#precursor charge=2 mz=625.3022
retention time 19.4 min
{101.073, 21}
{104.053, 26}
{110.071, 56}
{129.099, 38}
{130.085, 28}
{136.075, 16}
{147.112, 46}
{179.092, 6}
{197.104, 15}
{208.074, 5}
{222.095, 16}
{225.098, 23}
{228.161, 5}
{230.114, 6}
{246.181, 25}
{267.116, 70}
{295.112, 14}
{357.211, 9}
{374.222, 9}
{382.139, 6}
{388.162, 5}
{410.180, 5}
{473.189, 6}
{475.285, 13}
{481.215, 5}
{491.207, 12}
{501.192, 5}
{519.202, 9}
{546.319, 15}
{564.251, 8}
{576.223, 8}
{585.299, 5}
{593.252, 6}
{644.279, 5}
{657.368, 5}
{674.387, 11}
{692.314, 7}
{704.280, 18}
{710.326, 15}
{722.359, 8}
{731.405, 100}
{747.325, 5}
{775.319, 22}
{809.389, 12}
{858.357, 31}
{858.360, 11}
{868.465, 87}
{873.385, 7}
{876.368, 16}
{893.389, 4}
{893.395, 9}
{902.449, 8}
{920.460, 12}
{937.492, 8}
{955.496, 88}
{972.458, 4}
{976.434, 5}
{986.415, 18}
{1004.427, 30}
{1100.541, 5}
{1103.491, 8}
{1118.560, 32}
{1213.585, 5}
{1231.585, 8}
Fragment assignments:
y1 +K 147.112
y2 +V 246.181
y4 +TQ 475.285
y5 +A 546.319
y6 +Q 674.387
y7 +G 731.405
y8 +H 868.465
y9 +S 955.496
y10 +Y 1118.560
b2 +MY 295.112
b3 +S 382.139
b4 +H 519.202
b5 +G 576.223
b6 +Q 704.280
b7 +A 775.319
b7(2+) 388.162
b8 +T 876.368
b9 +Q 1004.427
b10 +V 1103.491
y1-NH3 130.085
y3-NH3 357.211
y9-H2O 937.492
y10-H2O 1100.541
b4-H2O 501.192
b8-H2O 858.357
b9-H2O 986.415
a2 267.116
a4 491.207
a7 747.325
a9 976.434
int(SH-CO) 197.104
int(SH) 225.098
int(TQ) 230.114
int(SHGQ) 410.180
imm M 104.053
imm H 110.071
imm Y 136.075
Suggested sequence: MYSHGQATQVK
Reliability: confident, 99%
Lower-ranked matches: -
Modifications: none; Elemental formula: C53H84N16O17S; Theoretical neutral mass: 1248.5921 Da; Share of listed intensity explained: 78%; Bond coverage: 10 of 10; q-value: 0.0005; From protein: Guanylate cyclase (EOD39_8564, A0A662YZ26); Termini: one end was not made by the enzyme; Order taken from the database: none

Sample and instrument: Sample from Acipenser baerii. Cleaved with trypsin. Spectra were acquired on Orbitrap Exploris 480.